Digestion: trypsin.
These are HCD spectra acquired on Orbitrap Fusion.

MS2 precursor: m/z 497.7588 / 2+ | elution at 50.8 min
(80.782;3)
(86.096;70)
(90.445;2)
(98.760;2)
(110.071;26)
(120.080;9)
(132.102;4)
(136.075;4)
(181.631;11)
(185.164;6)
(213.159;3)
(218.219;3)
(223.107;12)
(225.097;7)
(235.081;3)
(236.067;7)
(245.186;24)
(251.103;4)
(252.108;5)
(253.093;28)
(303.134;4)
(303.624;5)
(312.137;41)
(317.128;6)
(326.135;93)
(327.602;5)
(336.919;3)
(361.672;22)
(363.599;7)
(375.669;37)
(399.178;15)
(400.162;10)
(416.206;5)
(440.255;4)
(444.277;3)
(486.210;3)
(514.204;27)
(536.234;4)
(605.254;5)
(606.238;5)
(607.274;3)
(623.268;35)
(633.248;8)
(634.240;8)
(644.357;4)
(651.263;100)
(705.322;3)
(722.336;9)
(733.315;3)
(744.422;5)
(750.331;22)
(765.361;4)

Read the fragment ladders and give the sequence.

The 2+ precursor ion, m/z 497.7588, has neutral mass 993.503 Da.

b ladder, read from the N-terminal end, beginning with a proton (1.007):
b2 253.093: +252.086 = perhaps D + H (order unknown)
b3 400.162: +147.069 = F
b4 514.204: +114.042 = N
b5 651.263: +137.059 = H
b6 750.331: +99.068 = V
End of the b ladder to MH+ - H2O: 226.17 = a mass that would fit L/I + L/I

So far the sequence reads (252.086 Da)FNHV(226.17 Da), with masses in place of the unread parts.

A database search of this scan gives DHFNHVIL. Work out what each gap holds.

Gap 252.086 -> DH (252.086)
Gap 226.17 -> IL (226.168)
Total: 993.503 Da calculated, 993.503 Da from the precursor.

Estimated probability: 99%
Annotation: 86.096 -> imm L/I | 110.071 -> imm H | 120.080 -> imm F | 132.102 -> y1 | 185.164 -> internal VI-CO | 213.159 -> internal VI | 225.097 -> a2 | 235.081 -> b2-H2O | 245.186 -> y2 | 252.108 -> internal NH | 253.093 -> b2 | 317.128 -> b5-H2O++ | 326.135 -> b5++ | 375.669 -> b6++ | 399.178 -> internal HFN | 400.162 -> b3 | 486.210 -> a4 | 514.204 -> b4 | 536.234 -> internal HFNH | 623.268 -> a5 | 633.248 -> b5-H2O | 634.240 -> b5-NH3 | 651.263 -> b5 | 722.336 -> a6 | 750.331 -> b6